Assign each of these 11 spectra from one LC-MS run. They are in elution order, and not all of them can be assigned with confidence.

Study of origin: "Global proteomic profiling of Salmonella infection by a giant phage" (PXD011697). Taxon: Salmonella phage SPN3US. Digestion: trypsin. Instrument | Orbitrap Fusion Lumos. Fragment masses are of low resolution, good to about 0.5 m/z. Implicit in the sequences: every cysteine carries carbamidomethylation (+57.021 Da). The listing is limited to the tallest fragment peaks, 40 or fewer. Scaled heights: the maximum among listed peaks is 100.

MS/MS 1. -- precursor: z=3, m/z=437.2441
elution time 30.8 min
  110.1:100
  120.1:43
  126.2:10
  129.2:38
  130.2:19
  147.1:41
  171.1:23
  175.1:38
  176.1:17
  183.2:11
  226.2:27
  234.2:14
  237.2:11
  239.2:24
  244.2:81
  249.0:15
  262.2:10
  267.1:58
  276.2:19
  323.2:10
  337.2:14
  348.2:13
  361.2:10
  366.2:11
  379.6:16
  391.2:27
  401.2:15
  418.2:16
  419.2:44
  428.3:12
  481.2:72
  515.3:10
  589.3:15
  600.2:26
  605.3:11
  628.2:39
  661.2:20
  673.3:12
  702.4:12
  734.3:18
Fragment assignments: -
Matches: none found

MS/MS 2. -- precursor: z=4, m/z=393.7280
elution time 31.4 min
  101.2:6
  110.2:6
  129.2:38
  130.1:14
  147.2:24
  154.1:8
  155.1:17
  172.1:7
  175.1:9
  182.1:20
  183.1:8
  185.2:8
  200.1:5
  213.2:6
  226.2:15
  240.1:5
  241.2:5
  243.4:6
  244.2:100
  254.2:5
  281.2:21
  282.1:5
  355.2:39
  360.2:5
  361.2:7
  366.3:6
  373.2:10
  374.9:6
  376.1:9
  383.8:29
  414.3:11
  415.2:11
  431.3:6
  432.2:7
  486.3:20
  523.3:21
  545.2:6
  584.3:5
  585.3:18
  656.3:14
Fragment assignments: -
Matches: no peptide assigned

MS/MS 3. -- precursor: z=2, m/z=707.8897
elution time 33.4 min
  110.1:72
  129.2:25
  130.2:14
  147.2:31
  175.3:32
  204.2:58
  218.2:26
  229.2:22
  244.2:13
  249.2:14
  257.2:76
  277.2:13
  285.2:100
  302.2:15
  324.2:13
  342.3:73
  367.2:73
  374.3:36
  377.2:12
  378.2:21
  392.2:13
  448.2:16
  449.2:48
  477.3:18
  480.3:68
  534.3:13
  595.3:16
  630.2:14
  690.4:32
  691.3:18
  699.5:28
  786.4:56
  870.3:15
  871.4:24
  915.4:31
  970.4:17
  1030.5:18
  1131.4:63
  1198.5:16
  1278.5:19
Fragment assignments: -
Matches: unidentified

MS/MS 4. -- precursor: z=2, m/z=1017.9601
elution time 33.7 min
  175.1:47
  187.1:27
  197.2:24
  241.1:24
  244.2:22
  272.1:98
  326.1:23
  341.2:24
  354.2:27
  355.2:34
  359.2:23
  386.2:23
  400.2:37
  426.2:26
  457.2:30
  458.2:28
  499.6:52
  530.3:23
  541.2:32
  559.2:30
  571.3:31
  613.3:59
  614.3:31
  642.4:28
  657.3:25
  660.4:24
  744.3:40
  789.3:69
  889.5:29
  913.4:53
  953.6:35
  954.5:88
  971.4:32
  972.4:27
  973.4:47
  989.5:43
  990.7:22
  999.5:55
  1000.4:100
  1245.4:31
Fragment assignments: -
Matches: no reliable match

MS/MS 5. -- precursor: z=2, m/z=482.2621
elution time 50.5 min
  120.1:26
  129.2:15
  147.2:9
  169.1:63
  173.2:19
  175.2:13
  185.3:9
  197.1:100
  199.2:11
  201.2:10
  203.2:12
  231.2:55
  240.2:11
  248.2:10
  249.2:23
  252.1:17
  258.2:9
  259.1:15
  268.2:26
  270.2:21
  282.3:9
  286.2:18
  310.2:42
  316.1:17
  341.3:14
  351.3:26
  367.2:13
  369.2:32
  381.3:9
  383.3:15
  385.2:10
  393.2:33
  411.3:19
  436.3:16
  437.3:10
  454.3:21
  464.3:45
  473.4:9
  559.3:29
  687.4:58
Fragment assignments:
mz,ion
147.2,y1
310.2,y2
270.2,b2
367.2,b3
454.3,b4
252.1,b2-18
436.3,b4-18
129.2,a1 or y1-18
473.4,p-18^2
Matches:
1. (+42.01)-NIPSSLYK (confidence 65%)
2. PATLTEGFK (confidence 15%)
3. something unlisted (confidence 20%)
Another sequence also explains some of the peaks.

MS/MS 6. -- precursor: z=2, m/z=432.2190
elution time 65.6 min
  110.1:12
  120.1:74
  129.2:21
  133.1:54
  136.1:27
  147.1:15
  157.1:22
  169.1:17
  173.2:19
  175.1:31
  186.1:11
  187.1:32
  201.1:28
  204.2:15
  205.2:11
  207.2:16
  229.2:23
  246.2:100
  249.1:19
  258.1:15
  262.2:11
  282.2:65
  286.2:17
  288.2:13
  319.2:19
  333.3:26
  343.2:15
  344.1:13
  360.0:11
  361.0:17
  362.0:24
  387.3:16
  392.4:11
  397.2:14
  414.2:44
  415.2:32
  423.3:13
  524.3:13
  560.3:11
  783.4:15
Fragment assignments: -
Matches: no confident match

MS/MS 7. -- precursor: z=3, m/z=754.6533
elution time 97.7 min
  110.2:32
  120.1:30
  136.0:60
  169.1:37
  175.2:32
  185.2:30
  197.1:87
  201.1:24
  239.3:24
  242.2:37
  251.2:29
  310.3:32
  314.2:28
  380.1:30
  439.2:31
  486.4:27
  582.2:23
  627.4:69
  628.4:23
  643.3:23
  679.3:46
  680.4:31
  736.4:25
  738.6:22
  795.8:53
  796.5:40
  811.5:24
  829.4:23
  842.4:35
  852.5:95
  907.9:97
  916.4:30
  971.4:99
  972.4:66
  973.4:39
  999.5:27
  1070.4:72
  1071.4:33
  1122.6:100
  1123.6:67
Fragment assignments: -
Matches: no reliable match

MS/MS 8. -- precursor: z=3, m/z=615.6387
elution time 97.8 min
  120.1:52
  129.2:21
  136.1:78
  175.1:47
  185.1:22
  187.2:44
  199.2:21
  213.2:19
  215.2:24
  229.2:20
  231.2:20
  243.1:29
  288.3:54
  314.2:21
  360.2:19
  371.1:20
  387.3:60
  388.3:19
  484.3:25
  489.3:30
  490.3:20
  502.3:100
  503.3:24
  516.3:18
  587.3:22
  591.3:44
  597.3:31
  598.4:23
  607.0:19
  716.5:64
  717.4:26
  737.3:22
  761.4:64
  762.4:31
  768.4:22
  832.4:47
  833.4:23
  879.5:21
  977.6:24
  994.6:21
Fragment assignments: -
Matches: unknown

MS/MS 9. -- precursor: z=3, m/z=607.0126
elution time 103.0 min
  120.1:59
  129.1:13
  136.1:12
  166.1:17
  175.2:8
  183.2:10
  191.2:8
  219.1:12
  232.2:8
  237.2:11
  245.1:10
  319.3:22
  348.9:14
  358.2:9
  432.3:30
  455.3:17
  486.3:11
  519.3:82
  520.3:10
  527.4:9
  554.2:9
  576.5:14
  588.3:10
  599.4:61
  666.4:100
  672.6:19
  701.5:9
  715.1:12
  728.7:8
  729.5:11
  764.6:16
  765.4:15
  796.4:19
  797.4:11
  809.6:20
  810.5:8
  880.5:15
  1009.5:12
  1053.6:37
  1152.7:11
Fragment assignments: -
Matches: unassigned

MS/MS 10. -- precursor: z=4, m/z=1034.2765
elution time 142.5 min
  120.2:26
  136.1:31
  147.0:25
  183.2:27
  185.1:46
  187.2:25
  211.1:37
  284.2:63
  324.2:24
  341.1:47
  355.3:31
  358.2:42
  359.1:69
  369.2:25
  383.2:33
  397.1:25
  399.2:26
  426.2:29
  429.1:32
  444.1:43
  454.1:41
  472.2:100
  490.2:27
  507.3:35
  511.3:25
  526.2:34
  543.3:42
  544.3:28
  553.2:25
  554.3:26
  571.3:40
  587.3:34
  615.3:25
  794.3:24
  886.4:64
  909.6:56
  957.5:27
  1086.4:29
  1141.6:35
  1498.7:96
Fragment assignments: -
Matches: not identified

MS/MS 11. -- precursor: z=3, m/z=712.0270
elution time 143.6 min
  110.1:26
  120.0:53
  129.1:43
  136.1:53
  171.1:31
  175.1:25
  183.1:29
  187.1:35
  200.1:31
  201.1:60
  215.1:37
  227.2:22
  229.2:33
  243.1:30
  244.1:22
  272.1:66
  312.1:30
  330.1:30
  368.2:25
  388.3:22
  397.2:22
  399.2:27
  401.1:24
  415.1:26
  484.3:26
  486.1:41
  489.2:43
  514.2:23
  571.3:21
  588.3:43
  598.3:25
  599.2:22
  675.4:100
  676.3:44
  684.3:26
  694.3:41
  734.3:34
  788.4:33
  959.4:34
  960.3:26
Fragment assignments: -
Matches: not identified